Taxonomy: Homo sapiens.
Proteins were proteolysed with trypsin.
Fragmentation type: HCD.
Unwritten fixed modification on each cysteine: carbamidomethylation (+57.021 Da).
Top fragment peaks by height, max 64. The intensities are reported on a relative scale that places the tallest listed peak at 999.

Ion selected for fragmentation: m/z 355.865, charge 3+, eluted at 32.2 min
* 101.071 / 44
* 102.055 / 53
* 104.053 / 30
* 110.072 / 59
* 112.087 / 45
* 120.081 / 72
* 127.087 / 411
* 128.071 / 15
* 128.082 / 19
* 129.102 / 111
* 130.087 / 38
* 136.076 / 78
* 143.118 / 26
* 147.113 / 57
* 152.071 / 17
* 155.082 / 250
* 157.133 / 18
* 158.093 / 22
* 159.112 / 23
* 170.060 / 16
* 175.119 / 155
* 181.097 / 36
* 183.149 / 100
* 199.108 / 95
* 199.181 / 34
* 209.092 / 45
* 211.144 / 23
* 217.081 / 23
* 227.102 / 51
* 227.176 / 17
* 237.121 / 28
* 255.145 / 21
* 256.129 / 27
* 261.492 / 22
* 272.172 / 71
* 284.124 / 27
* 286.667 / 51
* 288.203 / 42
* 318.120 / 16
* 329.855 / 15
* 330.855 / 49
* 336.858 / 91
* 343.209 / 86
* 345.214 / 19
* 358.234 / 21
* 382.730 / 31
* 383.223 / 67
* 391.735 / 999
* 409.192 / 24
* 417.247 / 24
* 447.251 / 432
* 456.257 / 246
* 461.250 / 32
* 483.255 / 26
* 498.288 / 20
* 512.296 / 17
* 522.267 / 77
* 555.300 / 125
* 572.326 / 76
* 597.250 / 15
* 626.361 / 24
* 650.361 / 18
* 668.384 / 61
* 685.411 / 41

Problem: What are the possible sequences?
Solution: GPEPLGSRPR [99%]

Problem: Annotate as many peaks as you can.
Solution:
102.055,immonium E
112.087,immonium R-NH3
127.087,a2
155.082,b2
158.093,y1-NH3
175.119,y1
183.149,internal PL-CO
199.108,internal PE-CO
209.092,internal PE-H2O
211.144,internal PL
227.102,internal PE
255.145,y2-NH3
256.129,a3
261.492,y7^3
272.172,y2
284.124,b3
286.667,y5^2
336.858,y9^3
343.209,y6^2
382.730,y7-H2O^2
383.223,y7-NH3^2
391.735,y7^2
447.251,y8-H2O^2
456.257,y8^2
555.300,y5-NH3
572.326,y5
668.384,y6-NH3
685.411,y6